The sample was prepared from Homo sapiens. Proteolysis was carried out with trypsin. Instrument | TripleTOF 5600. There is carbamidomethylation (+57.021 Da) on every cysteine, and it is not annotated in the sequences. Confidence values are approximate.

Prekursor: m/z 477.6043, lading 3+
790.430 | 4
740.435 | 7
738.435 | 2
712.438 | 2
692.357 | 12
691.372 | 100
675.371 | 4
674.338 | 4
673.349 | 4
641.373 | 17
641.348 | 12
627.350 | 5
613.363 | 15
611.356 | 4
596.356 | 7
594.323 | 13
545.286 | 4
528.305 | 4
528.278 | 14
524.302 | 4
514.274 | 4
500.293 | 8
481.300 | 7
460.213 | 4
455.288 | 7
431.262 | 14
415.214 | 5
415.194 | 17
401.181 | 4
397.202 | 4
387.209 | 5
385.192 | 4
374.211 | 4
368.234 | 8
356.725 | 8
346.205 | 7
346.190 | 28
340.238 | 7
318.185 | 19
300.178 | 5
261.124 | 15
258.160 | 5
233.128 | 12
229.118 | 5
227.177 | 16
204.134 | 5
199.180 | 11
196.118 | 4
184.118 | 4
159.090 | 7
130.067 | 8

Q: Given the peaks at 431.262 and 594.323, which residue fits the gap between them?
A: The gap comes to 163.061. The residue that fits is tyrosine (Y), residue mass 163.063.

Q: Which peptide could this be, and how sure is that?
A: LILDWVPYINGK (prob. 0.99)

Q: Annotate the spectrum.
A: 691.372 [y(6)]; 346.190 [y(6)²⁺]; 641.373 [b(5)]; 227.177 [b(2)]; 261.124 [internal-PY]; 431.262 [y(4)]; 594.323 [y(5)]; 233.128 [internal-PY-CO]; 199.180 [a(2)]; 159.090 [imm. W]; 455.288 [b(4)]; 740.435 [b(6)]; 229.118 [internal-LD]; 204.134 [y(2)]; 387.209 [y(7)-NH3²⁺]; 401.181 [internal-DWV]; 674.338 [y(6)-NH3]; 374.211 [internal-PYI]; 790.430 [y(7)]; 712.438 [a(6)]

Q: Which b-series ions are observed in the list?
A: b2, b4, b5 and b6.